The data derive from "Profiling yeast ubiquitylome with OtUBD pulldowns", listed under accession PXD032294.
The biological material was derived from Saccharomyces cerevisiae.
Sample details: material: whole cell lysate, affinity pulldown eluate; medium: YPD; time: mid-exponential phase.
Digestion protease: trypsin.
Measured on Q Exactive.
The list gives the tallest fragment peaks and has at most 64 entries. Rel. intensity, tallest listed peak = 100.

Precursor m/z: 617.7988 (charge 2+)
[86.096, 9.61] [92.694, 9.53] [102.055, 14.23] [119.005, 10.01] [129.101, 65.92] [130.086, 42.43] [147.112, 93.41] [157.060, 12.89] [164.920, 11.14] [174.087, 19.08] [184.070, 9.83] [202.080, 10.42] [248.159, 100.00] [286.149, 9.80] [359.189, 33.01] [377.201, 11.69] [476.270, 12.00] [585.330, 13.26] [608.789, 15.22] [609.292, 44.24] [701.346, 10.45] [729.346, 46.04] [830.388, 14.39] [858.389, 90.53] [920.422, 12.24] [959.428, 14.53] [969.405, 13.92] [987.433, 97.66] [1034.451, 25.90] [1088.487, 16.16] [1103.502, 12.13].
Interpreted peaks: 147.112 = y1 | 248.159 = y2 | 377.201 = y3 | 286.149 = b2 | 729.346 = b6 | 858.389 = b7 | 987.433 = b8 | 1088.487 = b9 | 129.101 = y1-H2O | 130.086 = y1-NH3 | 359.189 = y3-H2O | 102.055 = a1 | 608.789 = precursor-H2O++ | 86.096 = immonium L/I
Plausible peptides: {"ERDSQLEETK": 0.99}
Modifications: none | Molecular formula: C49H83N15O22 | Monoisotopic mass: 1233.5837 Da | Matched intensity: 72% | Backbone bonds with an ion: 5 of 9 | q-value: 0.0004 | Organism: Saccharomyces cerevisiae | Neutral mass: 1233.583 Da | Residues the ladder does not order: E1-R2, D3-L6